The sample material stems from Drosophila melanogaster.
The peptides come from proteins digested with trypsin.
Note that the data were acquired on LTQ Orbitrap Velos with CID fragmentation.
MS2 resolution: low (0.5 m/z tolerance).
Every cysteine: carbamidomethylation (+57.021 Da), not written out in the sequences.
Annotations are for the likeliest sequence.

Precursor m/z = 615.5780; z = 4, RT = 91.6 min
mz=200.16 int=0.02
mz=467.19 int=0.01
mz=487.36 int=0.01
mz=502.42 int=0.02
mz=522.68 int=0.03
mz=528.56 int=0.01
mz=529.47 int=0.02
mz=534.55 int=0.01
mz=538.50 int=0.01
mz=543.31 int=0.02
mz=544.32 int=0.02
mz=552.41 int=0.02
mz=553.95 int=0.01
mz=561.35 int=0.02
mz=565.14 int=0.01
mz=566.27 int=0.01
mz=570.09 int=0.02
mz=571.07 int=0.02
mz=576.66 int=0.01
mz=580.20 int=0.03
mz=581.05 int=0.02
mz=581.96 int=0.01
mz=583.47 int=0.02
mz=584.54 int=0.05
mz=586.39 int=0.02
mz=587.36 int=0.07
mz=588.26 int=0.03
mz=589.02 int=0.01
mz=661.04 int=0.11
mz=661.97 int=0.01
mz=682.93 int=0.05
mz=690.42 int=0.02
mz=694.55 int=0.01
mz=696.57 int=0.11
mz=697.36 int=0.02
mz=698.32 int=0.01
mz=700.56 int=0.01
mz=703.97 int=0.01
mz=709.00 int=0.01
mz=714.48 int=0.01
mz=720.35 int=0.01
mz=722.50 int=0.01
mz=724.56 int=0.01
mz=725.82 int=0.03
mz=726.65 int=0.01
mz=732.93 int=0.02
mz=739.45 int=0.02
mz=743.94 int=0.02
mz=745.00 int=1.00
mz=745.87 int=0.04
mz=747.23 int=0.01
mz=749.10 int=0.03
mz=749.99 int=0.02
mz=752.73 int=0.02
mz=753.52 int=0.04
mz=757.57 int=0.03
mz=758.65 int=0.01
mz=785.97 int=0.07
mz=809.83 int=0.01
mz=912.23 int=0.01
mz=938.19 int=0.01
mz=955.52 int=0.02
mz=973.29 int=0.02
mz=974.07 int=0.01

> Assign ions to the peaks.
y11++	587.36
y12++	661.04
y13++	696.57
y19+++	682.93
y20+++	725.82
y21+++	745.00

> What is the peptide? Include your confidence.
NIGEANDKIIAFEANGSLKGELR - secure, 99%